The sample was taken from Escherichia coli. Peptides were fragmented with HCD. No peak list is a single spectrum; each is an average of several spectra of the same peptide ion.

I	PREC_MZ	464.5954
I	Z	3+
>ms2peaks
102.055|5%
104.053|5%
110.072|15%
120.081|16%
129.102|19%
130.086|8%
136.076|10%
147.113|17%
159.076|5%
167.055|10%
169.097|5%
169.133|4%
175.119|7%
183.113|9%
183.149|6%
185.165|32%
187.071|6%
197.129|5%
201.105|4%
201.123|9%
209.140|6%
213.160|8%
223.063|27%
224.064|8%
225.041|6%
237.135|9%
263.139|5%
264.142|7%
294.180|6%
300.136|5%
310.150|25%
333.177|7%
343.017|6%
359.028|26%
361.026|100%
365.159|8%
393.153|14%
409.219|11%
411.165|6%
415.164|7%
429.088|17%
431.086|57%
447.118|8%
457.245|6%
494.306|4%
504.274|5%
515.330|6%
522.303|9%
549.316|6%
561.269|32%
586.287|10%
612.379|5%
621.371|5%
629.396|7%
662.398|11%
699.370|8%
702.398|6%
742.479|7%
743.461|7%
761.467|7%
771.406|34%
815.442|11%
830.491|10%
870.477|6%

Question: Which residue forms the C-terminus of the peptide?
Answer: It is lysine (K).

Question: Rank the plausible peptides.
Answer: {"VITAHVPLPMADK": 0.99}

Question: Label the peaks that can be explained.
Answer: immonium M (104.053) | immonium H (110.072) | y1-H2O (129.102) | y1-NH3 (130.086) | y1 (147.113) | a2 (185.165) | b2 (213.160) | int PMA (300.136) | int TAH (310.150) | y3 (333.177) | int TAHV (409.219) | int PMAD (415.164) | a5 (494.306) | y9²⁺ (504.274) | b5 (522.303) | y5 (561.269) | b6 (621.371) | y7 (771.406) | y8 (870.477)

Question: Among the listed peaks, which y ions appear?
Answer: y1, y3, y5, y7, y8 and y9.